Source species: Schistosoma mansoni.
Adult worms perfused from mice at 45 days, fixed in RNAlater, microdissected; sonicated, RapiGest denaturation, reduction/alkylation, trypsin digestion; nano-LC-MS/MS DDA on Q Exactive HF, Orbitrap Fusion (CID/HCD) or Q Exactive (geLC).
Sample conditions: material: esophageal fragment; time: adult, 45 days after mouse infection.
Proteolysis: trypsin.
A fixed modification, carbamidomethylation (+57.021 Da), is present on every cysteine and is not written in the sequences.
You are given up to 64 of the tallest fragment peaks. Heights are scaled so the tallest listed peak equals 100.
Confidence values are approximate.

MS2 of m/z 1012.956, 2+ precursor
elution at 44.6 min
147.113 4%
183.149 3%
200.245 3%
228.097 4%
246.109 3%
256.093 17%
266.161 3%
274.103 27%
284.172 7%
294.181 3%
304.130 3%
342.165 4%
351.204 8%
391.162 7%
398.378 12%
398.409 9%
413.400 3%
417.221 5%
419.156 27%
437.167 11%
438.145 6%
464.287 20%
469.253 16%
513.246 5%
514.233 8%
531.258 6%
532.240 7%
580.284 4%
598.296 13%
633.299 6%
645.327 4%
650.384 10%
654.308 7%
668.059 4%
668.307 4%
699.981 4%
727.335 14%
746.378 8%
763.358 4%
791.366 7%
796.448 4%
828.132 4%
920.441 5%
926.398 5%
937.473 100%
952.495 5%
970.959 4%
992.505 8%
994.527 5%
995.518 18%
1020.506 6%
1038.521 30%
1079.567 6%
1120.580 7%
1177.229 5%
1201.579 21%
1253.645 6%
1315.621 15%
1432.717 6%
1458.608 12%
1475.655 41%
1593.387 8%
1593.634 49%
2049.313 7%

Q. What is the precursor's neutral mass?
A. The value is 2023.897 Da, the product of (m/z − 1.00728) and 2.

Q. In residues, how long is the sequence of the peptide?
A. A total of 17 residues.

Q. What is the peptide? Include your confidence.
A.
  DGTYICNYTPLEEGQHK [secure]

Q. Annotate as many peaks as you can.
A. 937.473 is y8; 1475.655 is y12; 1038.521 is y9; 274.103 is b3; 419.156 is b4-H2O; 1201.579 is y10; 256.093 is b3-H2O; 469.253 is y4; 1315.621 is y11; 727.335 is y6; 598.296 is y5; 437.167 is b4; 654.308 is int. PLEEGQ; 532.240 is b5-H2O; 284.172 is y2; 1020.506 is y9-H2O; 438.145 is int. CNY; 920.441 is y8-NH3; 147.113 is y1; 580.284 is y5-H2O; 266.161 is y2-H2O; 246.109 is a3
Looks chimeric with: SSIHENSGNHLDNLSPTNQFVITDNQR (3+), giving 417.221 is y3; 633.299 is y5; 746.378 is y6; 926.398 is b9; 1120.580 is y9; 1432.717 is y12